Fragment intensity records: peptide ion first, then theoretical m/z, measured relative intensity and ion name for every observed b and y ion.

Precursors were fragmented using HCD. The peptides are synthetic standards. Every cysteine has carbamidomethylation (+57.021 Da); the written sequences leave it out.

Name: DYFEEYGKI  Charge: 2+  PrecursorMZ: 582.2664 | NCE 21
- 132.10;16 (y1)
- 260.20;6 (y2)
- 279.10;60 (b2)
- 317.22;16 (y3)
- 426.17;16 (b3)
- 443.22;29 (y7^2)
- 480.28;17 (y4)
- 516.72;7 (b8^2)
- 524.75;5 (y8^2)
- 555.21;8 (b4)
- 609.32;22 (y5)
- 684.25;10 (b5)
- 738.37;45 (y6)
- 847.31;10 (b6)
- 885.44;100 (y7)
- 904.34;6 (b7)
- 1032.43;9 (b8)

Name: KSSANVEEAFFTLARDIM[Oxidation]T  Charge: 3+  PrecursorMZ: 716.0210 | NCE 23
- 120.07;79 (y1)
- 267.10;46 (y2)
- 423.20;7 (b8^2)
- 458.72;15 (b9^2)
- 532.26;19 (b10^2)
- 542.28;13 (y9^2)
- 605.79;21 (b11^2)
- 651.33;25 (y11^2)
- 656.31;41 (b12^2)
- 722.35;56 (y6)
- 826.43;29 (b15^2)
- 835.43;31 (y7)
- 845.40;11 (b8)
- 883.94;36 (b16^2)
- 916.44;42 (b9)
- 936.48;33 (y8)
- 940.48;100 (b17^2)
- 1014.00;71 (b18^2)
- 1063.51;40 (b10)
- 1083.55;13 (y9)

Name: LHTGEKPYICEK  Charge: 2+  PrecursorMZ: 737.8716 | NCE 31
- 147.11;6 (y1)
- 251.15;100 (b2)
- 276.16;7 (y2)
- 352.20;18 (b3)
- 409.22;1 (b4)
- 436.19;25 (y3)
- 463.74;1 (b8^2)
- 538.26;9 (b5)
- 549.27;9 (y4)
- 562.28;1 (y9^2)
- 600.30;2 (b10^2)
- 612.80;17 (y10^2)
- 664.82;5 (b11^2)
- 666.36;8 (b6)
- 681.33;37 (y11^2)
- 712.33;3 (y5)
- 809.39;45 (y6)
- 926.47;4 (b8)
- 937.48;12 (y7)
- 1039.56;6 (b9)
- 1066.52;3 (y8)
- 1123.55;25 (y9)
- 1199.59;4 (b10)
- 1224.59;60 (y10)
- 1328.63;3 (b11)

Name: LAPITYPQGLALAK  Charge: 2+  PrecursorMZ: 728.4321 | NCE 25
- 147.11;1 (y1)
- 185.13;2 (b2)
- 218.15;2 (y2)
- 282.18;4 (b3)
- 331.23;1 (y3)
- 395.27;2 (b4)
- 399.25;1 (y8^2)
- 402.27;1 (y4)
- 480.78;1 (y9^2)
- 496.31;2 (b5)
- 515.36;1 (y5)
- 531.30;1 (y10^2)
- 572.38;1 (y6)
- 587.85;1 (y11^2)
- 636.37;100 (y12^2)
- 659.38;3 (b6)
- 671.89;4 (y13^2)
- 700.44;1 (y7)
- 756.43;1 (b7)
- 797.49;28 (y8)
- 941.51;1 (b9)
- 960.55;10 (y9)
- 1054.59;1 (b10)
- 1061.60;21 (y10)
- 1125.63;1 (b11)
- 1174.68;3 (y11)
- 1238.71;1 (b12)
- 1271.74;4 (y12)
- 1309.75;1 (b13)
- 1342.77;1 (y13)

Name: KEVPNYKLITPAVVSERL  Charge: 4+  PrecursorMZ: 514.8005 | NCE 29
- 132.10;16 (y1)
- 252.64;2 (y4^2)
- 258.14;1 (b2)
- 288.20;4 (y2)
- 302.18;10 (y5^2)
- 351.71;1 (y6^2)
- 357.21;25 (b3)
- 417.25;11 (y3)
- 435.76;4 (y8^2)
- 454.27;1 (b4)
- 486.28;5 (y9^2)
- 486.78;4 (b8^2)
- 504.28;100 (y4)
- 543.32;4 (b9^2)
- 568.31;2 (b5)
- 590.33;2 (b16^3)
- 593.85;26 (b10^2)
- 603.35;76 (y5)
- 642.37;3 (b17^3)
- 642.37;3 (b11^2)
- 643.37;2 (y17^3)
- 677.89;47 (b12^2)
- 702.41;19 (y6)
- 727.42;17 (b13^2)
- 731.37;7 (b6)
- 773.45;5 (y7)
- 859.47;1 (b7)
- 870.50;1 (y8)
- 972.55;1 (b8)
- 1085.64;2 (b9)
- 1186.68;2 (b10)

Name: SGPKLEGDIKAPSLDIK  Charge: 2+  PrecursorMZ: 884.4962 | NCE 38
- 145.06;3 (b2)
- 147.11;42 (y1)
- 242.11;19 (b3)
- 260.20;51 (y2)
- 370.21;31 (b4)
- 375.22;27 (y3)
- 483.29;45 (b5)
- 488.31;14 (y4)
- 548.80;9 (b11^2)
- 575.34;8 (y5)
- 597.33;10 (b12^2)
- 612.34;38 (b6)
- 669.36;4 (b7)
- 672.39;100 (y6)
- 743.43;42 (y7)
- 754.90;8 (b15^2)
- 784.38;27 (b8)
- 812.47;4 (y15^2)
- 871.52;12 (y8)
- 897.47;29 (b9)
- 984.61;16 (y9)
- 1025.56;12 (b10)
- 1096.60;15 (b11)
- 1156.66;13 (y11)
- 1285.70;14 (y12)
- 1398.78;8 (y13)

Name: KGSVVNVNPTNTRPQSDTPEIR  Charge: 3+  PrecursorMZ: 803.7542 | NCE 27
- 175.12;20 (y1)
- 288.20;77 (y2)
- 372.22;18 (b4)
- 471.29;20 (b5)
- 585.34;9 (b6)
- 615.35;67 (y5)
- 684.40;18 (b7)
- 806.41;57 (y14^2)
- 863.43;100 (y15^2)
- 897.96;65 (b17^2)
- 912.96;35 (y16^2)
- 948.48;12 (b18^2)
- 969.99;74 (y17^2)
- 1019.52;69 (y18^2)
- 1042.52;15 (y9)
- 1061.53;76 (b20^2)
- 1069.05;9 (y19^2)
- 1112.57;16 (y20^2)
- 1141.08;45 (y21^2)